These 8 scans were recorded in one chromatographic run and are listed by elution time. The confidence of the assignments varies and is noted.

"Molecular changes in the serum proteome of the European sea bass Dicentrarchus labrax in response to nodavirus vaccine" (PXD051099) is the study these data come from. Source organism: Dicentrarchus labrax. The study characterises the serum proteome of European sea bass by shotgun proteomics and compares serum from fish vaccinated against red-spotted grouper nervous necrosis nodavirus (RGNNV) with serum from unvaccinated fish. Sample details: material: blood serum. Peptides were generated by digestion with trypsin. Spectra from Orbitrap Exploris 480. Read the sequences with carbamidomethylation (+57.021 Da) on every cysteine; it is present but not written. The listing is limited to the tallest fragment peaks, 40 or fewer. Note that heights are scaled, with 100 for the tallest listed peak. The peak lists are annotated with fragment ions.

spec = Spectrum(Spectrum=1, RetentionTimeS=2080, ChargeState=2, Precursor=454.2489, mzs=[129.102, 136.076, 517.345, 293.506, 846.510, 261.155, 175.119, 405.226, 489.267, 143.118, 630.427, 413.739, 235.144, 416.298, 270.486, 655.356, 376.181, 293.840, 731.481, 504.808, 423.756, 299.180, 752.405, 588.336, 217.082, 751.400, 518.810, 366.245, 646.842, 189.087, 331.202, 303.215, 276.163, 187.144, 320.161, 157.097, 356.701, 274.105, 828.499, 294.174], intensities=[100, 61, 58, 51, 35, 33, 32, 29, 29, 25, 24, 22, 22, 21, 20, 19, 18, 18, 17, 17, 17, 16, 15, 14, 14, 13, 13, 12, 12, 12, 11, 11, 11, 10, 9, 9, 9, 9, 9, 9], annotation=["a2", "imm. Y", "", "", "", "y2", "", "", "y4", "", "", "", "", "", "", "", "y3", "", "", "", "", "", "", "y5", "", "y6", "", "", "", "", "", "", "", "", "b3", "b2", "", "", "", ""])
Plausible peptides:
  GVYVLN[Deamidated]NK	very likely, 90%
  GVYVLNN[Deamidated]K	long shot, 5%
Too few site-determining ions to place the modification firmly.
Matched intensity: 32%

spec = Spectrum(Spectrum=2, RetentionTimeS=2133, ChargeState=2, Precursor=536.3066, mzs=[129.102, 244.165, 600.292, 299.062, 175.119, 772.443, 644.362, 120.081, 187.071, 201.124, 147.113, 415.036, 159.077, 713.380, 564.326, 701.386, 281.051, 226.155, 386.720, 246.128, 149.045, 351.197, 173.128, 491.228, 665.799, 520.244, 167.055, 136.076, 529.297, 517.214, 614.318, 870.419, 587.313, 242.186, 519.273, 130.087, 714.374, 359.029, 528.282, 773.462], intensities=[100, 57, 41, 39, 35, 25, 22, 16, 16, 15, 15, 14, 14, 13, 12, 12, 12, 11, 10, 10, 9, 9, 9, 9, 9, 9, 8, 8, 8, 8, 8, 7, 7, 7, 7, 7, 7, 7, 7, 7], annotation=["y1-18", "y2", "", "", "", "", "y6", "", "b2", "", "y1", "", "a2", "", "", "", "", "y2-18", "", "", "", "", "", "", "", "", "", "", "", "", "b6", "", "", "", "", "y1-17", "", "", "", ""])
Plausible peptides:
  DALKADITPK	near certain, 99%
Matched intensity: 39%
Specificity: one end was not made by the enzyme

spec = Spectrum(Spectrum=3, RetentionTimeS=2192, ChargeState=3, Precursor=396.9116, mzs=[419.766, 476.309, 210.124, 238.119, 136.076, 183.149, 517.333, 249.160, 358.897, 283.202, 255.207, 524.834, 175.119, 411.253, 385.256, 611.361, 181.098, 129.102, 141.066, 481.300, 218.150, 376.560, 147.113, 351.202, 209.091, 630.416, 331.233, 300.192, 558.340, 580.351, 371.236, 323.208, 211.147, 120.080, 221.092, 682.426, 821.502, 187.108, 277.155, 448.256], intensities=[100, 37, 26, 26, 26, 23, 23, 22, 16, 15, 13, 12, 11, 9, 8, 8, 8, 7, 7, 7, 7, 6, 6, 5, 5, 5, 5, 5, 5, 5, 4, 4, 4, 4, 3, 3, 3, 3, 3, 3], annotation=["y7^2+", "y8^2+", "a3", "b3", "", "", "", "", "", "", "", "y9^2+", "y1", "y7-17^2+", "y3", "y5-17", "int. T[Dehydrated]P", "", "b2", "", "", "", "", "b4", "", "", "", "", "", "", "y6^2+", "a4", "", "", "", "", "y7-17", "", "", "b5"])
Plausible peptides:
  GT[Dehydrated]PIPLSRPLR	very likely, 90%
Matched intensity: 55%

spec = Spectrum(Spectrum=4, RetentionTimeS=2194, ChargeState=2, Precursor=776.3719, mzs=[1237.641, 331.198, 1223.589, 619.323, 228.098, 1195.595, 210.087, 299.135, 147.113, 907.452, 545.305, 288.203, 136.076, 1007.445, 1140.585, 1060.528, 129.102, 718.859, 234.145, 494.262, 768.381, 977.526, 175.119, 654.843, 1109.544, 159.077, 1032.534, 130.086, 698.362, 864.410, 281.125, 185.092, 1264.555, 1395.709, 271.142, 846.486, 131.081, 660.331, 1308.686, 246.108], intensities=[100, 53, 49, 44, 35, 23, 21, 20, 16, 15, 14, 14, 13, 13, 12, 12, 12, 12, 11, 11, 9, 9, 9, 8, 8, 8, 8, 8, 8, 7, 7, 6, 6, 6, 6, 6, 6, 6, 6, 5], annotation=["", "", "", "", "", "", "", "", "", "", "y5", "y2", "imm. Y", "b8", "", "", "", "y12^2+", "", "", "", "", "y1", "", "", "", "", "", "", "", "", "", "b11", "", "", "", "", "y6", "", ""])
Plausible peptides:
  DSYEQRIN[Deamidated]GAEIR	likely, 75%

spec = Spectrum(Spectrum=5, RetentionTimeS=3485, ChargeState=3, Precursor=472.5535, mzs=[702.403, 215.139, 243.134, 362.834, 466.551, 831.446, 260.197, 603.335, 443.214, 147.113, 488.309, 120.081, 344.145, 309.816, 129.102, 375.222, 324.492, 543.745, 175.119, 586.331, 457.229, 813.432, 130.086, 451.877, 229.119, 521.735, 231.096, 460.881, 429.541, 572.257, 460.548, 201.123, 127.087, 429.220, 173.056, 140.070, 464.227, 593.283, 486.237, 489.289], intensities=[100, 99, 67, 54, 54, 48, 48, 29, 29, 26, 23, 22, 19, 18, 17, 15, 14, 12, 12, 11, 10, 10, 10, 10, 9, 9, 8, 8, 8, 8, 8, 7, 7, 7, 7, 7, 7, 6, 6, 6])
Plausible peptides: unidentified

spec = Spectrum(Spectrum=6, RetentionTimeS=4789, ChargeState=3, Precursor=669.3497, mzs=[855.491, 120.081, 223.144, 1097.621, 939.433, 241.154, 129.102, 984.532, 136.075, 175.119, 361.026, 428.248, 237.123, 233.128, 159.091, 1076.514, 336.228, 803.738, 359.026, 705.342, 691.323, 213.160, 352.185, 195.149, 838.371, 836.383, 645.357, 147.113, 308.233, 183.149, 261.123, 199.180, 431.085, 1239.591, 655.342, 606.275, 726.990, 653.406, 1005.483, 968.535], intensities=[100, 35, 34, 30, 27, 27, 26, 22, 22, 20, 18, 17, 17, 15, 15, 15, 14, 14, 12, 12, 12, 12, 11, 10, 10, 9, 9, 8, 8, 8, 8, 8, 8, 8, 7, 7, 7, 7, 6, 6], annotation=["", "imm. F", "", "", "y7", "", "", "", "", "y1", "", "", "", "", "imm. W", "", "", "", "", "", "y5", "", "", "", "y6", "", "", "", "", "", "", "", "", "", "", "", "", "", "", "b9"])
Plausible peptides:
  VNKEGVLDLVTFQDW[Oxidation]AR	long shot, 35%

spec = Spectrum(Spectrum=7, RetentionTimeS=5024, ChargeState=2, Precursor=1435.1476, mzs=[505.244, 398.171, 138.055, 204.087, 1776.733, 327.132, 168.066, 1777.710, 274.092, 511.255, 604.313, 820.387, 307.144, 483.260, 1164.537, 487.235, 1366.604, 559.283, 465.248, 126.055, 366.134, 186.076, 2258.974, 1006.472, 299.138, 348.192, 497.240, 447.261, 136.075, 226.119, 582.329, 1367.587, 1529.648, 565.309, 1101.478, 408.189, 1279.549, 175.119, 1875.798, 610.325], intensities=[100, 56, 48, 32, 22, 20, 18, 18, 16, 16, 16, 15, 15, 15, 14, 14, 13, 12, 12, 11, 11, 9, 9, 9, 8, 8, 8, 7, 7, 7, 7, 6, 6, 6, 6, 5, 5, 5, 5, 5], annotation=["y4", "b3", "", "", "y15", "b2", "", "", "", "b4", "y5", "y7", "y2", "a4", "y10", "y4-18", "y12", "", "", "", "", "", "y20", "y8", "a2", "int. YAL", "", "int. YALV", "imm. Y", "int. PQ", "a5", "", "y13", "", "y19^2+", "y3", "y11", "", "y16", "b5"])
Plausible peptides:
  YYALVGPQTVSCYSDGTWSEVPTCK selected as M+1	near certain, 99%
Matched intensity: 66%

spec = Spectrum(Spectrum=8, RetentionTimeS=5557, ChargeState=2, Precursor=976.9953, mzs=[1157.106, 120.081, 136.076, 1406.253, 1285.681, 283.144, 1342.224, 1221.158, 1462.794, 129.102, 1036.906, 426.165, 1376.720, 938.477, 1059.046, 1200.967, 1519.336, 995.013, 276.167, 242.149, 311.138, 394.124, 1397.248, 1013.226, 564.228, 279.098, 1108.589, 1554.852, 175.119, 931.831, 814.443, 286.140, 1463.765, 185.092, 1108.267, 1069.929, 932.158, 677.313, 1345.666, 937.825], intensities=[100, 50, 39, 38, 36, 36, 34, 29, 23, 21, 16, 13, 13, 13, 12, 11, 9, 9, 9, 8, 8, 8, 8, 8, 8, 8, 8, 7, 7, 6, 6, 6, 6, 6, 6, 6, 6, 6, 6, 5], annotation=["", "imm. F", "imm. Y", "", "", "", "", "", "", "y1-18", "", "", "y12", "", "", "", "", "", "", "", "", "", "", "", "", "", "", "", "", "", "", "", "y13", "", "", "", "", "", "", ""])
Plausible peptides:
  GTPSFSPAN[Deamidated]GYWTIVLNK	long shot, 25%
  GTPSFSPANGYWTIVLN[Deamidated]K	long shot, 5%
Too few site-determining ions to place the modification firmly.